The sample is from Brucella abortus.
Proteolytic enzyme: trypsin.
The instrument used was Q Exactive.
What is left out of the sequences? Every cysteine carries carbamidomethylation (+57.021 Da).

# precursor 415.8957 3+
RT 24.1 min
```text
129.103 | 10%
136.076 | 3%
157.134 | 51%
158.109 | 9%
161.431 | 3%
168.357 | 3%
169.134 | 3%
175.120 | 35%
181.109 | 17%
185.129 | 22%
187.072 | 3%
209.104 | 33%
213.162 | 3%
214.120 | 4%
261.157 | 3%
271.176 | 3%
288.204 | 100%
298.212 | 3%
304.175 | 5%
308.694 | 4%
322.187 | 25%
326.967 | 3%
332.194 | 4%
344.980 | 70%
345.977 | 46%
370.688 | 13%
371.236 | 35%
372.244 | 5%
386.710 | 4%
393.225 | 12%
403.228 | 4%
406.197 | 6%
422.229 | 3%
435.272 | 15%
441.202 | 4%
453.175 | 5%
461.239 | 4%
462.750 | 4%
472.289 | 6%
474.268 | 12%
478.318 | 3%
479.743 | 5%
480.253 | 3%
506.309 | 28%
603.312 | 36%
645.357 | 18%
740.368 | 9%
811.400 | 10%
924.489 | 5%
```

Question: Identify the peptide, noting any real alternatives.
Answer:
1. HAILAHEADLR 0.99

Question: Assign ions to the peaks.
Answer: internal AI-CO at 157.134; y1 at 175.120; a2 at 181.109; internal AI at 185.129; internal AD at 187.072; b2 at 209.104; y2-NH3 at 271.176; y2 at 288.204; internal AIL at 298.212; b3-H2O at 304.175; b3 at 322.187; y6++ at 370.688; b7++ at 386.710; y3 at 403.228; b8++ at 422.229; b4 at 435.272; internal HEAD at 453.175; y8++ at 462.750; y4 at 474.268; a5 at 478.318; b9++ at 479.743; b5 at 506.309; y5 at 603.312; y6 at 740.368; y7 at 811.400; y8 at 924.489